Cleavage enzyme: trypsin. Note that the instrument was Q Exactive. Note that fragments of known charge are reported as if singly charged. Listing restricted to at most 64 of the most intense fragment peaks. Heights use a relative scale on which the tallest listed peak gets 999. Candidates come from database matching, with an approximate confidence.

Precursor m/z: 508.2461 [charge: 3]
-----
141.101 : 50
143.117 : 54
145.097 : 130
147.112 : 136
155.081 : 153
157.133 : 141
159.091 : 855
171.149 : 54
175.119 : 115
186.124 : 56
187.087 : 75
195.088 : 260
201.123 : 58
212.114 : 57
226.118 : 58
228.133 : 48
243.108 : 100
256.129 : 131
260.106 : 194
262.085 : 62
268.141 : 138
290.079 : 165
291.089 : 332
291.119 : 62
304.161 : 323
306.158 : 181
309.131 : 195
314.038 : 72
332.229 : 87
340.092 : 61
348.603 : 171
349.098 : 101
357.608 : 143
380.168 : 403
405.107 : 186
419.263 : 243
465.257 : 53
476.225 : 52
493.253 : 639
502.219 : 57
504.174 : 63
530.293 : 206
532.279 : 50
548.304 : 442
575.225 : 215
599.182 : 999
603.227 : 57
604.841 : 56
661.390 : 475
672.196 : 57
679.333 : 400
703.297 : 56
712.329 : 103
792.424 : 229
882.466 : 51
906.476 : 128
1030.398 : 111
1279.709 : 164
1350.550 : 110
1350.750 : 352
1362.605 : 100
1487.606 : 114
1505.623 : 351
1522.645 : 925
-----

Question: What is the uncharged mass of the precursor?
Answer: The value is 1521.716 Da, the product of (m/z − 1.00728) and 3.

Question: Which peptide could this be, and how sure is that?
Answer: VC(+57.02)EDLNMLESK(+57.02)K (0.85)

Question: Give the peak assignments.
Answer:
147.112  y1
260.106  b2
332.229  y2
419.263  y3
504.174  b4
530.293  y4-H2O
548.304  y4
661.390  y5
712.329  y11(2+)
792.424  y6
906.476  y7

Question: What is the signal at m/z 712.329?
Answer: For m/z 712.329, the assignment is y11(2+): the last 11 residues (CEDLNMLESKK), charge 2+.